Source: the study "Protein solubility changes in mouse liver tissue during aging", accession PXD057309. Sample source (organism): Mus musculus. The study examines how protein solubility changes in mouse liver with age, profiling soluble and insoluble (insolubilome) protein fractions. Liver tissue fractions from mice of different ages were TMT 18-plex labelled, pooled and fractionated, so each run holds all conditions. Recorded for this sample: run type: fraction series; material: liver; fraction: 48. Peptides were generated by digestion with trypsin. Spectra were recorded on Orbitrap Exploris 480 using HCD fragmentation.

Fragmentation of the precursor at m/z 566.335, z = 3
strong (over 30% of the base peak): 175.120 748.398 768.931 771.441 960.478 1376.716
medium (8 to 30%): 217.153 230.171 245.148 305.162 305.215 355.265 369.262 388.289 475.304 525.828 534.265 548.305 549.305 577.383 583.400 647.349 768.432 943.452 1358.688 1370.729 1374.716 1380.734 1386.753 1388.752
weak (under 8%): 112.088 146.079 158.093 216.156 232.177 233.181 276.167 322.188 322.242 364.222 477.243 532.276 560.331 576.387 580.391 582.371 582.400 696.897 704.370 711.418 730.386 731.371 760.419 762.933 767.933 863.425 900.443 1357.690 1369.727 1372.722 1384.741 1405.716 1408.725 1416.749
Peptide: [TMTpro]-K[TMTpro]PDTLGSNTR
Probability correct: 99%
Could also be: none close
Share of listed intensity explained: 44%; Backbone bonds with an ion: 8 of 9; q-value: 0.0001; Organism: Mus musculus; Neutral mass: 1695.983 Da
Ion assignments:
- y1, 175.120
- y2, 276.167
- y4, 477.243
- y5, 534.265
- y6, 647.349
- y7, 748.398
- y8, 863.425
- y9, 960.478
- b1^2, 369.262
- b3^2, 475.304
- b4^2, 525.828
- b5^2, 582.371
- b8^2, 711.418
- y1-NH3, 158.093
- y7-H2O, 730.386
- y7-NH3, 731.371
- y9-NH3, 943.452
- precursor-H2O^3, 560.331
- imm(R-NH3), 112.088
- tag ion, 305.215